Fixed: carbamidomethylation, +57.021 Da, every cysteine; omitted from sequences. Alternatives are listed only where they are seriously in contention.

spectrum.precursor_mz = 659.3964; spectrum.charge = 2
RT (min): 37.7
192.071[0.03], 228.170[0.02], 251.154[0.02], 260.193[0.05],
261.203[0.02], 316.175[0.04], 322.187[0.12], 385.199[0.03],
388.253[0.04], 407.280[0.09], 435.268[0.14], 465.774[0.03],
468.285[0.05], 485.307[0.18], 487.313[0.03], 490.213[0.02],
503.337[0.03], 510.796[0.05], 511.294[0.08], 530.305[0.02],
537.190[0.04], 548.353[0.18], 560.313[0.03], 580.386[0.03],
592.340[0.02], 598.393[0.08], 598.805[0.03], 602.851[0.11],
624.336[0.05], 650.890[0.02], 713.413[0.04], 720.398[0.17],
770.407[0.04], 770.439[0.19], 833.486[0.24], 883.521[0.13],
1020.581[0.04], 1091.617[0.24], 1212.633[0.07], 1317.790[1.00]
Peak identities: 260.19 is y2, 322.19 is internal LAH, 388.25 is y3, 435.27 is b4, 465.77 is b9++, 468.29 is y4-NH3, 485.31 is y4, 510.80 is y9++, 548.35 is b5, 598.39 is y5, 602.85 is y11++, 650.89 is prec-NH3++, 713.41 is y6, 720.40 is b7, 770.44 is y7, 833.49 is b8, 883.52 is y8, 1020.58 is y9, 1091.62 is y10, 1317.79 is prec
Sequence: LLAHIGDIPQLK - secure, 99%
Modified residues: none | Monoisotopic mass: 1316.7816 Da | Share of listed intensity explained: 81% | Measured neutral mass: 1316.778 Da

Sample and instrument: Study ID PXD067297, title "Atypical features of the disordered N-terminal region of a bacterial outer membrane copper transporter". Source species: Caulobacter vibrioides NA1000. Experimental condition: strain: NA1000; medium: PYE. The proteins underwent trypsin digestion. The peptides were measured on timsTOF Pro.